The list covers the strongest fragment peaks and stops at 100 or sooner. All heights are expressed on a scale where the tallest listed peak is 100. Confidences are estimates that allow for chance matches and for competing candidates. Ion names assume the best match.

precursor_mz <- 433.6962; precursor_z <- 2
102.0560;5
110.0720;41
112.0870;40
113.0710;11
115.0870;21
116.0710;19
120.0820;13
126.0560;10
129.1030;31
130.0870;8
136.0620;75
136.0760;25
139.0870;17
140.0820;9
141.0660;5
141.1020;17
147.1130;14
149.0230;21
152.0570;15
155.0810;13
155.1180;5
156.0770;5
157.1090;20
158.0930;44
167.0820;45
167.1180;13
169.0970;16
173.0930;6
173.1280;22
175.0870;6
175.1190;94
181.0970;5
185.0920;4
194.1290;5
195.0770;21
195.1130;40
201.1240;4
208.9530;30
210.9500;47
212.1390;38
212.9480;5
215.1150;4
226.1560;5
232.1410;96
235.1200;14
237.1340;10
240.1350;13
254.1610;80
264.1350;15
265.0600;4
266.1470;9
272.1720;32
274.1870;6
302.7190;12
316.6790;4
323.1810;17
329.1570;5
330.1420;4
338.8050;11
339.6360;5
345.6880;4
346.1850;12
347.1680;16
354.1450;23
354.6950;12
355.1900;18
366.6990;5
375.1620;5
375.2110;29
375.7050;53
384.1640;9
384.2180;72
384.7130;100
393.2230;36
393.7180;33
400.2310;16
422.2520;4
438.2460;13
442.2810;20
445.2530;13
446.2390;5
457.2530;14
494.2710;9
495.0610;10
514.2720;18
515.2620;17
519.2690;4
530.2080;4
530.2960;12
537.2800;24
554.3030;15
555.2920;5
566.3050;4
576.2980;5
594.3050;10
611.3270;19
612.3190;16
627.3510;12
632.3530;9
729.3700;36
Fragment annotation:
ion	m/z
y1	175.12
y4	446.24
b2	254.16
y1-H2O	157.11
y1-NH3	158.09
y5-H3PO4	515.26
y6-H3PO4	612.32
b2-NH3	237.13
b3-H3PO4	323.18
b6-H3PO4	594.31
p-H3PO4(2+)	384.71
immonium E	102.06
immonium R-NH3	112.09
Peptide matches:
1. RPS(+79.97)EAAR: very likely
Mass error: -3.3 ppm
Backbone bonds with an ion: 3 of 6
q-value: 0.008
Source protein: LIM zinc-binding domain-containing protein (NCU06668, Q1K6Y8)
Residues: 331-337
Species: Neurospora crassa
Measured neutral mass: 865.378 Da
Order not fixed by the main ion series: R1-P2, E4-A6

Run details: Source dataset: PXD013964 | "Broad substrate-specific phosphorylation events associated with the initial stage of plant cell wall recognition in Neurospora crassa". Organism(s): Neurospora crassa. Proteolysis was carried out with trypsin. Mass spectrometer: Q Exactive.